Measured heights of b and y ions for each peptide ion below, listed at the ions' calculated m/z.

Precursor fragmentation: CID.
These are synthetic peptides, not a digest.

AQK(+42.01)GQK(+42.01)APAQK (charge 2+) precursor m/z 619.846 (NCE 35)
200.1030 | 4 "b2"
257.6528 | 4 "y5^2"
275.1714 | 5 "y2"
346.2085 | 3 "y3"
370.2085 | 26 "b3"
406.7349 | 1 "y7^2"
427.2299 | 2 "b4"
443.2613 | 100 "y4"
447.2456 | 4 "b8^2"
482.7642 | 3 "b9^2"
514.2984 | 35 "y5"
520.2984 | 57 "y9^2"
546.7935 | 44 "b10^2"
555.2885 | 75 "b5"
584.3276 | 7 "y10^2"
684.4039 | 14 "y6"
725.3940 | 19 "b6"
796.4312 | 68 "b7"
812.4625 | 6 "y7"
869.4839 | 42 "y8"
893.4839 | 4 "b8"
964.5211 | 8 "b9"
1039.5895 | 18 "y9"
1092.5796 | 20 "b10"

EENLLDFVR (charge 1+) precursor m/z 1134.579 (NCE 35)
373.1354 | 2 "b3"
421.2558 | 100 "y3"
486.2195 | 5 "b4"
536.2827 | 8 "y4"
599.3035 | 1 "b5"
649.3668 | 4 "y5"
714.3304 | 8 "b6"
762.4509 | 10 "y6"
861.3989 | 5 "b7"
876.4938 | 80 "y7"
960.4673 | 3 "b8"
1005.5364 | 50 "y8"

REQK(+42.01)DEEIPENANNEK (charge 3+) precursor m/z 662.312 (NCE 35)
390.1983 | 2 "y3"
414.2096 | 2 "b3"
458.2120 | 100 "y8^2"
479.2173 | 19 "b7^2"
504.2412 | 4 "y4"
514.7540 | 7 "y9^2"
535.7593 | 47 "b8^2"
575.2784 | 3 "y5"
584.3151 | 6 "b4"
643.7966 | 2 "y11^2"
648.8069 | 3 "b10^2"
689.3213 | 7 "y6"
699.3420 | 3 "b5"
705.8284 | 3 "b11^2"
741.3470 | 6 "b12^2"
798.3685 | 2 "b13^2"
818.3639 | 4 "y7"
828.3846 | 3 "b6"
855.3899 | 4 "b14^2"
915.4166 | 86 "y8"
919.9112 | 2 "b15^2"
957.4272 | 35 "b7"
1028.5007 | 2 "y9"
1070.5112 | 49 "b8"

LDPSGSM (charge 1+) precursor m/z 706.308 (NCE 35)
413.2031 | 2 "b4"
470.2245 | 8 "b5"
478.1966 | 100 "y5"
557.2566 | 34 "b6"
593.2236 | 3 "y6"

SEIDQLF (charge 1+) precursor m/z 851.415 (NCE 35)
330.1660 | 2 "b3"
407.2289 | 2 "y3"
445.1929 | 3 "b4"
522.2559 | 3 "y4"
573.2515 | 19 "b5"
635.3399 | 6 "y5"
686.3356 | 100 "b6"

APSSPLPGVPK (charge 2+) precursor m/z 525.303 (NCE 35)
169.0972 | 8 "b2"
244.1656 | 41 "y2"
256.1292 | 6 "b3"
343.1612 | 25 "b4"
397.7422 | 2 "y8^2"
400.2554 | 2 "y4"
440.2140 | 6 "b5"
441.2582 | 2 "y9^2"
489.7846 | 69 "y10^2"
497.3082 | 40 "y5"
553.2980 | 17 "b6"
610.3923 | 7 "y6"
707.3723 | 100 "b8"
794.4771 | 24 "y8"
806.4407 | 60 "b9"
881.5091 | 48 "y9"
903.4935 | 2 "b10"